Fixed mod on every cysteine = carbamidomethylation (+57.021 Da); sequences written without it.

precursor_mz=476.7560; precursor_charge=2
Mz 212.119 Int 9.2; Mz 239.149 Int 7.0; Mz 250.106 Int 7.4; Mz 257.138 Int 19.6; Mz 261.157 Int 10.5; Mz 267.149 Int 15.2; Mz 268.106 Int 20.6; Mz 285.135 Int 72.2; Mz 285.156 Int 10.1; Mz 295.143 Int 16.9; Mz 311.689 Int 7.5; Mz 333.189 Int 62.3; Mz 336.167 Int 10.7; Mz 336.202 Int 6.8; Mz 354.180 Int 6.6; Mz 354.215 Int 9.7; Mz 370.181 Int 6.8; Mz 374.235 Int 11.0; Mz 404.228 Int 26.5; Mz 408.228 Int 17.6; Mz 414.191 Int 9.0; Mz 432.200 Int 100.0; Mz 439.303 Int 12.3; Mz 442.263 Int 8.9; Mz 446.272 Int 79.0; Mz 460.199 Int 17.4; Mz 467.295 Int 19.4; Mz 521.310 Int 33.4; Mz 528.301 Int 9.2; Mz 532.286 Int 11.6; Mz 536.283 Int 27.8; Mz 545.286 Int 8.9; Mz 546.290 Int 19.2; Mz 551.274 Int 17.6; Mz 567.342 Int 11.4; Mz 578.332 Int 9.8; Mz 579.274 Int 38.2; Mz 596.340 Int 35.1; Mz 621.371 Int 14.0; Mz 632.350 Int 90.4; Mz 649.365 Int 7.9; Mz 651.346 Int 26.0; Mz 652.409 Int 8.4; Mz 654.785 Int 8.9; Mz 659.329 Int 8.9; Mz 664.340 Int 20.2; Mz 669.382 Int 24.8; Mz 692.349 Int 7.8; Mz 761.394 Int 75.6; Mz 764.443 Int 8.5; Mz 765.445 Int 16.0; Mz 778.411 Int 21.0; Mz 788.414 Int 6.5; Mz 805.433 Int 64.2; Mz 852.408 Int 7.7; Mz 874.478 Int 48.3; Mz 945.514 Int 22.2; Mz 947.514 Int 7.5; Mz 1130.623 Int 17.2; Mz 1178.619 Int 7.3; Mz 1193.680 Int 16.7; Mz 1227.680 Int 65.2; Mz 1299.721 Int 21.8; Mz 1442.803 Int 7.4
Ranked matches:
1. FHFFINK | probable, 95%
Mods: none; Molecular formula: C49H65N11O9; Calculated monoisotopic mass: 951.4967 Da; Share of listed intensity explained: 30%; Bonds covered: 5 of 6; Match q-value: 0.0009; Source protein: U3 small nucleolar RNA-associated protein 25 homolog (Utp25, Q8BTT6)
Marked peaks:
- 432.200: b3
- 285.135: b2
- 805.433: y6
- 579.274: b4
- 521.310: y4
- 651.346: y5-NH3
- 257.138: a2
- 551.274: a4
- 408.228: internal FFI
- 374.235: y3
- 261.157: y2
- 414.191: b3-H2O
- 545.286: internal HFFI
- 692.349: b5
- 788.414: y6-NH3

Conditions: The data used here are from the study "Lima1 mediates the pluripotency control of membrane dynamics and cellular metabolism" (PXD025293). Taxonomy: Mus musculus. Protease: trypsin. Instrument: timsTOF Pro. Fragments with a clear isotope pattern were recalculated as singly charged ions.